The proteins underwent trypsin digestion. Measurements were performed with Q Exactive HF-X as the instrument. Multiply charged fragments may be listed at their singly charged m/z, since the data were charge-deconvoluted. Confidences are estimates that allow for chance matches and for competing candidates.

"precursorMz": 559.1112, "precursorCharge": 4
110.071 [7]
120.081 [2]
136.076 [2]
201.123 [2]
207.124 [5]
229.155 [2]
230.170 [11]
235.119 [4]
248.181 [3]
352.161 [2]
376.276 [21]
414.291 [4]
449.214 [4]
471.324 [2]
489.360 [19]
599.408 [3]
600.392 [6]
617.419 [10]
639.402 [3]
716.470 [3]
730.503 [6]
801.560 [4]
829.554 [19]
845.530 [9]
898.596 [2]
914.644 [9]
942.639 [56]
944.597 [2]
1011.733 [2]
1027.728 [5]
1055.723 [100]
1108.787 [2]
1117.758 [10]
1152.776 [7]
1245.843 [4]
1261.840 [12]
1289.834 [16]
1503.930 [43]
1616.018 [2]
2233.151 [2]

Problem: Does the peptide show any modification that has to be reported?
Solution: Yes, it carries a TMT 6/10/11-plex tag on the N-terminus, a TMT 6/10/11-plex tag on K2 and a TMT 6/10/11-plex tag on K13.

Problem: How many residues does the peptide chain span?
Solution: Its length is 13 residues.

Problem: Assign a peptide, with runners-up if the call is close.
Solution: [+229.1629]-EK[+229.1629]LILPHVDIQLK[+229.1629]
Confidence: 99%
Alternative assignments: none

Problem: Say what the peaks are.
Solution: 110.07 immonium H, 207.12 int PH-CO, 230.17 intact tag, 235.12 int PH, 352.16 int HVD, 376.28 y1, 449.21 int PHVD, 489.36 y2, 599.41 y3-H2O, 600.39 y3-NH3, 617.42 y3, 716.47 b2, 730.50 y4, 801.56 a3, 829.55 b3, 845.53 y5, 914.64 a4, 942.64 b4, 944.60 y6, 1027.73 a5, 1055.72 b5, 1152.78 b6, 1261.84 a7, 1289.83 b7, 1503.93 b9

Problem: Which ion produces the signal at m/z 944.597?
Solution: At m/z 944.597 the ion is y6, which denotes the last 6 residues (VDIQLK), charge 1+.

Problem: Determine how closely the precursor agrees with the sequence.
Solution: Referenced to the computed m/z of 559.1117, the error is -0.9 ppm.